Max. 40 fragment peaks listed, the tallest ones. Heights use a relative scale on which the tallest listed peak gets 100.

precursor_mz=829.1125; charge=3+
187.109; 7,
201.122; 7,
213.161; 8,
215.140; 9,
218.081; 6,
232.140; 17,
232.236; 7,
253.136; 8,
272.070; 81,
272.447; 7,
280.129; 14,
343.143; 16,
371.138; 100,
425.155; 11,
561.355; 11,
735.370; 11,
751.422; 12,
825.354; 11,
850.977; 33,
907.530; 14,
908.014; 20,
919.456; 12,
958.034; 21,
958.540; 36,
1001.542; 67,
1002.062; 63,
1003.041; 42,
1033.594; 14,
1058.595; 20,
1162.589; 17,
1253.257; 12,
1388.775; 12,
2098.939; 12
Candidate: (pyro)-QC(cam)VLSTLAQLLLDKDC(cam)TVLVGR 99%
Modifications: cyclisation to pyroglutamate on the N-terminus, carbamidomethylation on C2 and carbamidomethylation on C16
Elemental formula: C107H185N29O34S2
Monoisotopic mass: 2484.3080 Da
Precursor mass error: +3.1 ppm
Bonds covered: 11 of 21
Observed mass: 2484.316 Da
Fragment matches:
ion	m/z
y2	232.14
y8	919.46
y10	1162.59
y12	1388.78
y13 2+	751.42
y15 2+	850.98
y16 2+	907.53
y17 2+	958.03
y18 2+	1001.54
b2	272.07
b3	371.14
a3	343.14
internal LS	201.12
internal VL	213.16
internal TL	215.14
y17 2+ M+1	958.54

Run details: The sample comes from Homo sapiens. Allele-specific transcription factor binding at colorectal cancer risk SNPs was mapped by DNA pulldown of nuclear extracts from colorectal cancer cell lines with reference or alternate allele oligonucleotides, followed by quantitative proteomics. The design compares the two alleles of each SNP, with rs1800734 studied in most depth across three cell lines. Proteolysis: trypsin. The method of fragmentation was HCD.